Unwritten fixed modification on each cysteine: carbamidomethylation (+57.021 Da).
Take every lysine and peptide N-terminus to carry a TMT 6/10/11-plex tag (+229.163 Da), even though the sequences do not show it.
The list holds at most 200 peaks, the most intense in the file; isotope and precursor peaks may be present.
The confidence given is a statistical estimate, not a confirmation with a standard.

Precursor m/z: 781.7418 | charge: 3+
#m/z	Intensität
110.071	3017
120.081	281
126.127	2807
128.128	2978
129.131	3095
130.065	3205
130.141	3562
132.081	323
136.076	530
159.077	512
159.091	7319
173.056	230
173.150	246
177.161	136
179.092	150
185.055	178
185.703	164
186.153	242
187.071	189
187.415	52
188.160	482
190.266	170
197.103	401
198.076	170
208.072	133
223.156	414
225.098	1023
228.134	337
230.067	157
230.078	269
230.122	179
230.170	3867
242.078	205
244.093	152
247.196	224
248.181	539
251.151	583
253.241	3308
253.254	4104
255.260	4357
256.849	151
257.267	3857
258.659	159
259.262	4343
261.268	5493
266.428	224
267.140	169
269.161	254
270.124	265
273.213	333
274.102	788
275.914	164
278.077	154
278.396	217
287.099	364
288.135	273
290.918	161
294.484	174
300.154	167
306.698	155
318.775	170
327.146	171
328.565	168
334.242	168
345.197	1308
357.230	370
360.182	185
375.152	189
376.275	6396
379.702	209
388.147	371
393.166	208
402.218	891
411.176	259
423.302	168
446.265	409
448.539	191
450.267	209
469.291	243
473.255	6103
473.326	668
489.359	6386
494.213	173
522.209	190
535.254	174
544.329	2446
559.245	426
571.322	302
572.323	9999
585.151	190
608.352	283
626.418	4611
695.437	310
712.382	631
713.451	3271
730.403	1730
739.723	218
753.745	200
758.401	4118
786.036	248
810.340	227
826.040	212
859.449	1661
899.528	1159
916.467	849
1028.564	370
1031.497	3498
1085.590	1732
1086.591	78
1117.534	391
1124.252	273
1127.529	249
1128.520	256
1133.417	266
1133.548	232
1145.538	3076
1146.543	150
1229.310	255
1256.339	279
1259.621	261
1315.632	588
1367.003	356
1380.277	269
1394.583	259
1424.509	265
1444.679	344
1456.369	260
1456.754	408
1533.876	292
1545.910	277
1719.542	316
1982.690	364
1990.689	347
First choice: N[Deamidated]GAVWTGDNIGEWSHLK
Probability: 0.99
Modified residues: deamidation on N1
Formula: C100[13C]8H161N25[15N]2O31
Calculated monoisotopic mass: 2342.2061 Da
Precursor error: -1.1 ppm
Matched intensity: 66%
Source protein: Neutral alpha-glucosidase AB (MGAL_10B088361, A0A8B6E2Z9)
Residues: 606-622
Measured neutral mass: 2342.204 Da
Order not fixed by the main ion series: none
Peak labels:
H immonium: 110.071
tag reporter: 126.127
tag reporter: 128.128
tag reporter: 129.131
tag reporter: 130.141
int. TG: 159.077
W immonium: 159.091
int. GD: 173.056
int. GE: 187.071
int. SH-CO: 197.103
int. HL-CO: 223.156
int. SH: 225.098
int. NI: 228.134
int. DN: 230.078
cleaved tag: 230.170
int. HL: 251.151
int. WT-H2O: 270.124
int. TGD: 274.102
int. GDN: 287.099
int. WT: 288.135
int. IGE: 300.154
b1: 345.197
y4 2+: 357.230
y1: 376.275
int. TGDN: 388.147
int. WSH-H2O: 393.166
b2: 402.218
int. WSH: 411.176
y5 2+: 450.267
b3: 473.255
y2: 489.359
a4: 544.329
b4: 572.323
y3: 626.418
y4-H2O: 695.437
y4: 713.451
a5: 730.403
b5: 758.401
b6: 859.449
y5: 899.528
b7: 916.467
y6: 1028.564
b8: 1031.497
y7: 1085.590
y7 isotope: 1086.591
b9-H2O: 1127.529
b9-NH3: 1128.520
b9: 1145.538
b9 isotope: 1146.543
b12: 1444.679

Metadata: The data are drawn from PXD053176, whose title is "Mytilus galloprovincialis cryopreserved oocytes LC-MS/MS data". Organism of origin: Mytilus galloprovincialis. Experimental condition: material: oocytes; multiplexed conditions: seawater control, DMSO 1.5 M, ethylene glycol 1.5 M, each cryoprotectant with flash freezing or monitored slow freezing; fraction: 5. The proteins were cleaved with trypsin. Measured on LTQ Orbitrap Elite.